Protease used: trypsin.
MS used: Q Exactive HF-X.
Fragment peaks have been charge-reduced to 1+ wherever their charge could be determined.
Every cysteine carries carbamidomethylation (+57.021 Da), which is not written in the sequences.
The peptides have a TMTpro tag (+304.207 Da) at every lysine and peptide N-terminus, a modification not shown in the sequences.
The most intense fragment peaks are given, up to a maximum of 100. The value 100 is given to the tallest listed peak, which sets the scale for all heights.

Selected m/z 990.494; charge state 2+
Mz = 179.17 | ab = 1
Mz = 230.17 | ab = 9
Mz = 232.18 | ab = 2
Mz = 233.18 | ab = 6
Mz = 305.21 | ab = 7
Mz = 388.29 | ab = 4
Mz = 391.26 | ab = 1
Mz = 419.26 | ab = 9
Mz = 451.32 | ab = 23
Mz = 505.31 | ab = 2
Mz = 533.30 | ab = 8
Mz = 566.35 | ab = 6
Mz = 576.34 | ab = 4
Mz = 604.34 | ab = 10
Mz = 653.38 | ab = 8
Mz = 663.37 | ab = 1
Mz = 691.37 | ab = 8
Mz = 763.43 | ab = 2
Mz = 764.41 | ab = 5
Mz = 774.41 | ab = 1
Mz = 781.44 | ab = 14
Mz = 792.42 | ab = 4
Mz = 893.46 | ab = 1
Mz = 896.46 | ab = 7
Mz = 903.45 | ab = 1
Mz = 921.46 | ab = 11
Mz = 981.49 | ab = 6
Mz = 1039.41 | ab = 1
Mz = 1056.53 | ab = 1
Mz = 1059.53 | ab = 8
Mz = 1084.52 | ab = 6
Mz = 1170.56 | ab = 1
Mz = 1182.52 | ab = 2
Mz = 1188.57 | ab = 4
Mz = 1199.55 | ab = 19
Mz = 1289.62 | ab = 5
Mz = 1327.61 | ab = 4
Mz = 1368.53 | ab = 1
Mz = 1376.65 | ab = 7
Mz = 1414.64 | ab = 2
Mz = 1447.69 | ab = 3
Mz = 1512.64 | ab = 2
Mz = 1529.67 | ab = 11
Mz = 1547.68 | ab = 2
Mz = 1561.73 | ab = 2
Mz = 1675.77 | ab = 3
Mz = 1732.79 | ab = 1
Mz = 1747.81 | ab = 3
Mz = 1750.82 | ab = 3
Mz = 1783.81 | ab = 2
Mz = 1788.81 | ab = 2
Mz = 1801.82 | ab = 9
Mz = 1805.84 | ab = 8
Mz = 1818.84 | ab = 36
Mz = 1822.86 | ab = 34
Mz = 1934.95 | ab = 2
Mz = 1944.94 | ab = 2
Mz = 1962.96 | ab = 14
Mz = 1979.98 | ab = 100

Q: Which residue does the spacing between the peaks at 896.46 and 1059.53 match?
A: That is a gap of 163.07, so it matches tyrosine (Y) (residue mass 163.06).

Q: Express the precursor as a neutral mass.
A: It comes to 1978.973 Da, via (m/z − 1.00728) × 2.

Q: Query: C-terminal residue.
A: Residue: lysine (K).

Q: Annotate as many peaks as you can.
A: 451.32 = y1, 566.35 = y2, 653.38 = y3, 781.44 = y4, 896.46 = y5, 1059.53 = y6, 1188.57 = y7, 1289.62 = y8, 1376.65 = y9, 1447.69 = y10, 1561.73 = y11, 419.26 = b1, 533.30 = b2, 604.34 = b3, 691.37 = b4, 792.42 = b5, 921.46 = b6, 1084.52 = b7, 1199.55 = b8, 1327.61 = b9, 1414.64 = b10, 1529.67 = b11, 763.43 = y4-H2O, 764.41 = y4-NH3, 1170.56 = y7-H2O, 774.41 = b5-H2O, 903.45 = b6-H2O, 1182.52 = b8-NH3, 1512.64 = b11-NH3, 391.26 = a1, 505.31 = a2, 576.34 = a3, 663.37 = a4, 893.46 = a6, 1056.53 = a7, 981.49 = precursor-H2O++, 1979.98 = precursor, 305.21 = cleaved tag

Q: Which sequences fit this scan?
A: NNASTEYDQSDK
Conf.: high

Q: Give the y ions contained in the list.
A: y1, y2, y3, y4, y5, y6, y7, y8, y9, y10 and y11.

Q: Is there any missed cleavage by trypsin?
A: Missed cleavages: none.

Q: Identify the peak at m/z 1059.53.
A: m/z 1059.53 is identified as y6, representing the last 6 residues (YDQSDK), charge 1+.

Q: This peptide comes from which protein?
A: Large ribosomal subunit protein uL3 (RPL3, A0A9F2QTE8), residues 301 to 312.